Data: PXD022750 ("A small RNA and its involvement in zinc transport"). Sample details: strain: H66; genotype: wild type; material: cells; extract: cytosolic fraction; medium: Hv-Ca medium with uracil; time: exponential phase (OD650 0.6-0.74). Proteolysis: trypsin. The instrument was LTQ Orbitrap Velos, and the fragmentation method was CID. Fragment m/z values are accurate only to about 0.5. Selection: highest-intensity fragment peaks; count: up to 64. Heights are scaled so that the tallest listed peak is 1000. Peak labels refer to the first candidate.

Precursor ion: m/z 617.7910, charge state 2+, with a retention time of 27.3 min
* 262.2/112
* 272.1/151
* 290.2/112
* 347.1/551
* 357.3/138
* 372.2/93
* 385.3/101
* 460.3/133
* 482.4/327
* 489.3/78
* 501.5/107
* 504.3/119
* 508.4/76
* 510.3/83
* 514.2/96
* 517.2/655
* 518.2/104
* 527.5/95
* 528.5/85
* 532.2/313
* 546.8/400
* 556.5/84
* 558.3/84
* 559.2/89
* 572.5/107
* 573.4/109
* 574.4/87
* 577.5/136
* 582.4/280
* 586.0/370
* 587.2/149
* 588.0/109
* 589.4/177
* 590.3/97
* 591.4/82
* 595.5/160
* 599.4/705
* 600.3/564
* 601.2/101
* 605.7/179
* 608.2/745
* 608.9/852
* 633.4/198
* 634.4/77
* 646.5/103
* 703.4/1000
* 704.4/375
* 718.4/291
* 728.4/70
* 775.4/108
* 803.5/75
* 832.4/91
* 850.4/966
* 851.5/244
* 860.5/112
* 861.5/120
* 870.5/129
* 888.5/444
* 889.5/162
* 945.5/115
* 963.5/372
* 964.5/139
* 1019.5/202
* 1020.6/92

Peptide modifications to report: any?
Yes, modified as follows: oxidation on M5.

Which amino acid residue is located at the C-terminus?
That is arginine (R).

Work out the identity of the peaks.
290.2 y2, 347.1 y3, 460.3 y4, 517.2 y5, 646.5 y6, 703.4 y7, 850.4 y8, 963.5 y9, 482.4 y9 2+, 546.8 y10 2+, 582.4 y11 2+, 385.3 b4, 532.2 b5, 589.4 b6, 718.4 b7, 775.4 b8, 888.5 b9, 945.5 b10, 832.4 y8-H2O, 514.2 b5-H2O, 870.5 b9-H2O, 357.3 a4, 504.3 a5, 860.5 a9, 608.9 precursor-H2O 2+, 518.2 y5 M+1, 704.4 y7 M+1, 851.5 y8 M+1, 889.5 b9 M+1, 964.5 y9 M+1

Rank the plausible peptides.
#1 AAEIM(+15.99)GEGIGDR: firm

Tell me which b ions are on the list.
b4, b5, b6, b7, b8, b9 and b10.